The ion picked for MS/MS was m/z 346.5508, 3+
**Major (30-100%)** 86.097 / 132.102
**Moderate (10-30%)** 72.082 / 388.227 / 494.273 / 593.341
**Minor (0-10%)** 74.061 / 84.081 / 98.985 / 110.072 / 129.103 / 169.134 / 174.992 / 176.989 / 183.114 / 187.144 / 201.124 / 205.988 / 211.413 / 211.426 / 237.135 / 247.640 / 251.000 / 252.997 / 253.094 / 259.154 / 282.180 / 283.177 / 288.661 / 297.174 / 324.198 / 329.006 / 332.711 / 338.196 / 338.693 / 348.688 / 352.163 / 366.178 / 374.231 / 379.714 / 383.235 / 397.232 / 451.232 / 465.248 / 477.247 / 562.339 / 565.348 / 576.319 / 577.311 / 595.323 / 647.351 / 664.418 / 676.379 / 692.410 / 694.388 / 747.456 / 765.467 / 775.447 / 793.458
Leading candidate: KLDHVVTII
Confidence in the match: 0.70
Next best: KHLDVVTLL, probability 0.25
Another sequence also explains some of the peaks.
Fragment ions for the leading candidate: 132.102: y1, 494.273: b4, 247.640: b4++, 593.341: b5, 297.174: b5++, 692.410: b6, 793.458: b7, 397.232: b7++, 477.247: b4-NH3, 576.319: b5-NH3, 288.661: b5-NH3++, 338.196: b6-NH3++, 775.447: b7-H2O, 388.227: b7-H2O++, 565.348: a5, 664.418: a6, 765.467: a7, 183.114: int. VT-H2O, 201.124: int. VT, 237.135: int. HV, 253.094: int. DH, 352.163: int. DHV, 366.178: int. LDH, 451.232: int. DHVV, 465.248: int. LDHV, 72.082: V immonium, 74.061: T immonium, 84.081: K-NH3 immonium, 86.097: L/I immonium, 110.072: H immonium

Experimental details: The sample material stems from Homo sapiens. Conditions of this sample: strain: HAP1; material: cultured cells; extract: HLA class I immunopeptides (W6/32 immunoprecipitation). The peptides were not produced by a protease digestion step. Fragmentation by HCD; spectra measured on Q Exactive HF.